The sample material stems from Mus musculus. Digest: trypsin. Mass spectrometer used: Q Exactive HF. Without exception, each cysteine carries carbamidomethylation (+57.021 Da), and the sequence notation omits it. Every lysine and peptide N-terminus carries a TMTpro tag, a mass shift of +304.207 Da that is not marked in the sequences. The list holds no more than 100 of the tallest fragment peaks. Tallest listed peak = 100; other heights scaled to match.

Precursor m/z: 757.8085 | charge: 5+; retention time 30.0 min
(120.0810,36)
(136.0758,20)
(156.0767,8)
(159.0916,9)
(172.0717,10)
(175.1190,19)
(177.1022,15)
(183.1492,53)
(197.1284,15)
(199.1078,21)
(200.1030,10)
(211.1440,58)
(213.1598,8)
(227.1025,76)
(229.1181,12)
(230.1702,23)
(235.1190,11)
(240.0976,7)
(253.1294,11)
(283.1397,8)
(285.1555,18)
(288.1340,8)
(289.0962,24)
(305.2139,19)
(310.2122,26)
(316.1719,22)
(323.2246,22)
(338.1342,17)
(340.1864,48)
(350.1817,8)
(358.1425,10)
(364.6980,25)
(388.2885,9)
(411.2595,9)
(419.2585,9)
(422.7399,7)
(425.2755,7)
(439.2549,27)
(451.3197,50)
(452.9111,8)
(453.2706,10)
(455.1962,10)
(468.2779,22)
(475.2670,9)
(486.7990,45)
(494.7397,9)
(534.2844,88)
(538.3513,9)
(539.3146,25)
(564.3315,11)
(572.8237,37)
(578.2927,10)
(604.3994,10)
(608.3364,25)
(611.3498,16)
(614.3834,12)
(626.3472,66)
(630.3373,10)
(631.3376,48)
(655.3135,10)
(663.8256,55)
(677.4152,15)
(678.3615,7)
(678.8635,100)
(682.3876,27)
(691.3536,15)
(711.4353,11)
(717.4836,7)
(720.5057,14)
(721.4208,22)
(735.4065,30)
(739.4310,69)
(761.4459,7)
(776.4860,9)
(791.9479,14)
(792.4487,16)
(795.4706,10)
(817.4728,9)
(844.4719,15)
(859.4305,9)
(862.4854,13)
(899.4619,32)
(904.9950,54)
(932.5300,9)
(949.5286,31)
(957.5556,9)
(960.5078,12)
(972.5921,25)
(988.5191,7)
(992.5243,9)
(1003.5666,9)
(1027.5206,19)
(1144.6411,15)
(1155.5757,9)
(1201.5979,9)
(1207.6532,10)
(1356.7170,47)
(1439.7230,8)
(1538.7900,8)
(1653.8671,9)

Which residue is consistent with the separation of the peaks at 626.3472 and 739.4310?
Subtraction gives 113.0838, which matches the residue mass of leucine or isoleucine (L/I) (113.0841).

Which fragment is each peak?
imm Y (136.0758); y1 (175.1190); internal NGI (285.1555); tag ion (305.2139); internal IVP (310.2122); internal PEI (340.1864); internal PIVE (439.2549); y9(3+) (452.9111); internal PEIL (453.2706); b1 (468.2779); y5(2+) (486.7990); b2 (539.3146); y7(2+) (572.8237); b3-H2O (608.3364); b3 (626.3472); y8(2+) (630.3373); y9(2+) (678.8635); a4 (711.4353); y3 (720.5057); b4-H2O (721.4208); y10(2+) (735.4065); b4 (739.4310); y11(2+) (791.9479); y11(2+) M+1 (792.4487); b5 (899.4619); y13(2+) (904.9950); y14-H2O(2+) (960.5078); y5 (972.5921); b6 (1027.5206); y7 (1144.6411); b7 (1155.5757); y9 (1356.7170); b10 (1439.7230); b11 (1538.7900)

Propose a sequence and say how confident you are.
1. YASICQQNGIVPIVEPEILPDGDHDLKR (confident)

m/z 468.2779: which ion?
The ion observed at m/z 468.2779 is b1. It represents the first residue (Y), charge 1+.